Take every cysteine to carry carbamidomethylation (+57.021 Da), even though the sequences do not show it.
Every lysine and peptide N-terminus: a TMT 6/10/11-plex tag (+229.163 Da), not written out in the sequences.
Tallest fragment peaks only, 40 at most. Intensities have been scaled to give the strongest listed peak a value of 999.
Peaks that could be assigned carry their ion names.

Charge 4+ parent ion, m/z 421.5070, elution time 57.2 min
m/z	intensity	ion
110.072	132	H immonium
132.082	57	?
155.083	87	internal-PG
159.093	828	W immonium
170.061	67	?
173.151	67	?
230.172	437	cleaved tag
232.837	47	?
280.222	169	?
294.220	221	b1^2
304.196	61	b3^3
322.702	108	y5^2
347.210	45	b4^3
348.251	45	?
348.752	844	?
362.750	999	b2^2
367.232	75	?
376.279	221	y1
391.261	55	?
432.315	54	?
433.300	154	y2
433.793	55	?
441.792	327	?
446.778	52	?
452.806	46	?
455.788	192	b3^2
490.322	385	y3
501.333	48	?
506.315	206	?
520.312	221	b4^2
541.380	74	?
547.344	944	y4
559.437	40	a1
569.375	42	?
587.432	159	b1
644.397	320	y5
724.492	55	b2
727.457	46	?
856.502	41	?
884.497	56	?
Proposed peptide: KHWEPGGGK [0.99]
Molecular formula: C69[13C]12H126N17[15N]3O18 | Calculated mass: 1681.9873 Da | Precursor mass error: +6.9 ppm | Backbone bonds with an ion: 8 of 8 | Organism: Desulfitobacterium hafniense | Observed mass: 1681.999 Da

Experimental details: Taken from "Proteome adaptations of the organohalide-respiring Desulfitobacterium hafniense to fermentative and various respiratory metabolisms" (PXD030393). Sample organism: Desulfitobacterium hafniense DCB-2. Conditions of this sample: strain: DCB-2; material: cells; extract: OFF-Gel peptide fraction; fraction: 11. Enzyme: trypsin. Note that the data were acquired on Orbitrap Fusion Lumos with HCD fragmentation.